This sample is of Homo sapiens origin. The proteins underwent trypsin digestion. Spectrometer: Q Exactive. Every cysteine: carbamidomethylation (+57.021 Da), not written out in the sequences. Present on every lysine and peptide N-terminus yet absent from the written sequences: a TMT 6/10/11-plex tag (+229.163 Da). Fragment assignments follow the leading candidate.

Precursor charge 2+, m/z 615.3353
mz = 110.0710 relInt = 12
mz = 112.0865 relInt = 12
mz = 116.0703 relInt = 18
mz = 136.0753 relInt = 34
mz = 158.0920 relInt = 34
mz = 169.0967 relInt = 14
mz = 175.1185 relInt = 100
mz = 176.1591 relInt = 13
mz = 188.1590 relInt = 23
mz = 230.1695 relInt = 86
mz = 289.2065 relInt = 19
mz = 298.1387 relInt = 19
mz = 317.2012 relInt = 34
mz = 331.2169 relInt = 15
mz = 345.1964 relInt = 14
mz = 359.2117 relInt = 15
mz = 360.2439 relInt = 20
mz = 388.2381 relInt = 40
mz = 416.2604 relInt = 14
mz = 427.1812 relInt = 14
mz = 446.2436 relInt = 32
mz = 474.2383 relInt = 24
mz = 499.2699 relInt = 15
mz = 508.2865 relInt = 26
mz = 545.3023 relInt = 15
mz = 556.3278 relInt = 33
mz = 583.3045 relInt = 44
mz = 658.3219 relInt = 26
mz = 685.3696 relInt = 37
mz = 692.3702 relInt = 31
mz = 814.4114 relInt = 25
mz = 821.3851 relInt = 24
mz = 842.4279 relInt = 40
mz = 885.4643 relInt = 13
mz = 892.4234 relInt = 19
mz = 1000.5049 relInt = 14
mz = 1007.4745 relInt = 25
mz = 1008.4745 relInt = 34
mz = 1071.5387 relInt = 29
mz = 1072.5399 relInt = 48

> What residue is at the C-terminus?
Arginine, i.e. R.

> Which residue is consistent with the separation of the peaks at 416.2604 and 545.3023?
It works out to 129.0419, which fits glutamate (E) (residue mass 129.0426).

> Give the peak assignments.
[(112.09, "Imm-R-NH3"), (158.09, "y1-NH3"), (175.12, "y1"), (230.17, "tag ion"), (289.21, "a1"), (298.14, "int. PAE"), (317.20, "b1"), (360.24, "a2"), (388.24, "b2"), (416.26, "y3"), (427.18, "int. PAEE"), (545.30, "y4"), (556.33, "b4"), (685.37, "b5"), (814.41, "b6"), (842.43, "y7")]

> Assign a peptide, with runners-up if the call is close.
SAPAEEQLR
Conf.: confident, 99%
Alternative assignments: none in contention

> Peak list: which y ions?
y1, y3, y4 and y7.

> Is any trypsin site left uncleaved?
No site was missed.